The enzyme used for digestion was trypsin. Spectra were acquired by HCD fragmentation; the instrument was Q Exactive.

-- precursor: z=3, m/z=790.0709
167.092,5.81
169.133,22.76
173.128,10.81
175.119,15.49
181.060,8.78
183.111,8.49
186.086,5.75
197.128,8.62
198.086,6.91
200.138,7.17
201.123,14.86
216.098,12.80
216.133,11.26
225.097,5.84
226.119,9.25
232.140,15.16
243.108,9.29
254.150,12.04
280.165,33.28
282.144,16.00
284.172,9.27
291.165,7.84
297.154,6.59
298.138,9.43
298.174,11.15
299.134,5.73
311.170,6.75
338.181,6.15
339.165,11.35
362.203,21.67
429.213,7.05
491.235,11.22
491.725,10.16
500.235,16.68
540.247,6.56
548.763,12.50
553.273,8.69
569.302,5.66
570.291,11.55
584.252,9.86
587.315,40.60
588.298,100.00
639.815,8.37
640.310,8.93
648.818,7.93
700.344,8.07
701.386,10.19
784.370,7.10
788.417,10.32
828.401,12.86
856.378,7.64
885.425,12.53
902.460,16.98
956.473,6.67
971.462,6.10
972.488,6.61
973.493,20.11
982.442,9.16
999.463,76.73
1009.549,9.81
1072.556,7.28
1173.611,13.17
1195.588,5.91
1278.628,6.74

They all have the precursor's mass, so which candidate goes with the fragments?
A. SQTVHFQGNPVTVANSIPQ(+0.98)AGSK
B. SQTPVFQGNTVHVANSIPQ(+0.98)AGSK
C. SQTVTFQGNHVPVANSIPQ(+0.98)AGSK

Option A. Count of matched b and y ions: 20 for A, 10 for B and 10 for C.

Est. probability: 0.90
Labelled peaks:
291.165 → y3
362.203 → y4
588.298 → y6
701.386 → y7
788.417 → y8
902.460 → y9
973.493 → y10
1072.556 → y11
1173.611 → y12
587.315 → y12^2
216.098 → b2
553.273 → b5
700.344 → b6
828.401 → b7
885.425 → b8
999.463 → b9
500.235 → b9^2
548.763 → b10^2
1195.588 → b11
648.818 → b12^2
216.133 → y2-H2O
570.291 → y6-H2O
956.473 → y10-NH3
198.086 → b2-H2O
299.134 → b3-H2O
982.442 → b9-NH3
491.235 → b9-H2O^2
491.725 → b9-NH3^2
540.247 → b10-NH3^2
1278.628 → b12-H2O
639.815 → b12-H2O^2
640.310 → b12-NH3^2
169.133 → int. PV-CO
173.128 → int. TV-CO
183.111 → int. TV-H2O
186.086 → int. QG
197.128 → int. PV
201.123 → int. TV
280.165 → int. PVT-H2O
298.138 → int. PQ(+0.98)A
298.174 → int. PVT
311.170 → int. NPV
338.181 → int. TVH